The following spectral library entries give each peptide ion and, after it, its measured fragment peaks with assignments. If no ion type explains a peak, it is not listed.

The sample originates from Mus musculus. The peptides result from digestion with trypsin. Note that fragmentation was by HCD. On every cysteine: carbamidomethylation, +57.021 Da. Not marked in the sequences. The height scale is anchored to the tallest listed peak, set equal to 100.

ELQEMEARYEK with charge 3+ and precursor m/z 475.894
[101.071, 40] [imm. Q]
[102.055, 32] [a1]
[104.053, 36] [imm. M]
[129.102, 79] [y1-H2O]
[130.086, 74] [y1-NH3]
[136.076, 100] [imm. Y]
[147.113, 88] [y1]
[215.139, 53] [a2]
[225.123, 25] [b2-H2O]
[233.096, 19] [internal-EM-CO]
[258.145, 28] [y2-H2O]
[261.091, 10] [internal-EM]
[276.155, 15] [y2]
[333.682, 16] [y5++]
[353.182, 15] [b3-H2O]
[389.198, 9] [y6-H2O++]
[398.204, 9] [y6++]
[463.723, 22] [y7++]
[519.238, 16] [y8-H2O++]
[520.255, 10] [internal-EARY]
[528.245, 9] [y8++]
[583.269, 16] [y9-H2O++]
[583.763, 37] [y9-NH3++]
[595.320, 11] [y4]
[666.357, 37] [y5]
[777.388, 10] [y6-H2O]
[795.399, 43] [y6]
[926.440, 22] [y7]
Reliability: 99%

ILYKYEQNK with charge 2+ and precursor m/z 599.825
[101.071, 9] [imm. Q]
[102.055, 6] [imm. E]
[129.102, 100] [y1-H2O]
[130.086, 12] [y1-NH3]
[136.076, 26] [imm. Y]
[147.113, 15] [y1]
[199.181, 25] [a2]
[227.175, 11] [b2]
[244.129, 7] [y2-NH3]
[261.156, 6] [y2]
[372.188, 5] [y3-NH3]
[389.215, 3] [y3]
[405.211, 5] [y6++]
[518.258, 2] [y4]
[681.320, 12] [y5]
[809.411, 8] [y6]
[972.476, 7] [y7]
Reliability: 99%

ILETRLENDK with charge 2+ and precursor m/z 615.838
[102.055, 11] [imm. E]
[129.102, 75] [y1-H2O]
[130.086, 54] [y1-NH3]
[147.113, 58] [y1]
[199.181, 100] [a2]
[227.175, 20] [b2]
[262.139, 23] [y2]
[356.218, 12] [b3]
[438.232, 16] [y7++]
[559.297, 22] [y9++]
[875.459, 12] [y7]
[1004.497, 55] [y8]
Reliability: 98%

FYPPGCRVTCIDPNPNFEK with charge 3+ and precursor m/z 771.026
[120.081, 95] [imm. F]
[129.102, 26] [y1-H2O]
[130.086, 15] [y1-NH3]
[133.043, 3] [imm. C(cam)]
[136.076, 100] [imm. Y]
[147.113, 28] [y1]
[155.082, 3] [internal-PG]
[173.128, 3] [internal-VT-CO]
[184.108, 5] [internal-PN-CO]
[201.124, 3] [internal-VT]
[212.103, 40] [internal-PN]
[258.145, 18] [y2-H2O]
[274.123, 3] [internal-CI]
[276.155, 15] [y2]
[283.144, 86] [a2]
[311.139, 12] [b2]
[359.171, 16] [internal-PNF]
[423.224, 19] [y3]
[488.212, 8] [internal-PNFE]
[634.319, 59] [y5]
[667.650, 26] [y17+++]
[828.388, 3] [y7-NH3]
[845.414, 81] [y7]
[903.918, 5] [y15++]
[952.443, 29] [y16++]
[960.435, 3] [y8]
[1000.969, 5] [y17++]
Reliability: 99%

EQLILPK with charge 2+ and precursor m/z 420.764
[101.071, 4] [imm. Q]
[101.108, 2] [imm. K]
[102.055, 10] [a1]
[129.102, 23] [y1-H2O]
[130.086, 13] [y1-NH3]
[147.113, 27] [y1]
[183.149, 5] [internal-LP-CO]
[199.181, 13] [internal-LI-CO]
[211.144, 6] [internal-LP]
[226.155, 19] [y2-H2O]
[227.139, 1] [y2-NH3]
[227.175, 10] [internal-LI]
[240.098, 32] [b2-H2O]
[241.082, 2] [b2-NH3]
[242.150, 2] [internal-QL]
[244.166, 100] [y2]
[258.109, 6] [b2]
[339.238, 2] [y3-H2O]
[353.182, 18] [b3-H2O]
[355.234, 1] [internal-QLI]
[357.250, 28] [y3]
[371.192, 2] [b3]
[470.334, 5] [y4]
[583.418, 7] [y5]
[694.450, 2] [y6-NH3]
Reliability: 99%

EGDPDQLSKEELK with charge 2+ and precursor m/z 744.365
[101.071, 13] [imm. Q]
[102.055, 13] [a1]
[129.102, 59] [y1-H2O]
[130.086, 43] [y1-NH3]
[147.113, 79] [y1]
[169.061, 14] [b2-H2O]
[185.092, 16] [internal-DP-CO]
[213.087, 54] [internal-DP]
[216.134, 5] [internal-SK]
[242.186, 8] [y2-H2O]
[244.092, 5] [internal-DQ]
[260.197, 53] [y2]
[284.088, 25] [b3-H2O]
[302.097, 11] [b3]
[328.115, 6] [internal-DPD]
[329.218, 4] [internal-LSK]
[341.145, 69] [internal-PDQ]
[371.229, 20] [y3-H2O]
[389.239, 5] [y3]
[454.230, 7] [internal-PDQL]
[474.220, 5] [internal-SKEE]
[478.772, 6] [y8-H2O++]
[479.268, 22] [y8-NH3++]
[487.780, 7] [y8++]
[496.165, 17] [b5-H2O]
[500.271, 4] [y4-H2O]
[518.282, 31] [y4]
[541.261, 5] [internal-PDQLS]
[545.292, 5] [y9++]
[584.814, 13] [y10-H2O++]
[593.818, 100] [y10++]
[624.230, 4] [b6-H2O]
[642.234, 5] [b6]
[646.375, 14] [y5]
[651.336, 4] [y11++]
[733.408, 63] [y6]
[735.357, 13] [precursor-H2O++]
[755.316, 6] [b7]
[846.493, 38] [y7]
[957.526, 21] [y8-NH3]
[974.549, 23] [y8]
[1089.573, 19] [y9]
[1186.625, 15] [y10]
Reliability: 99%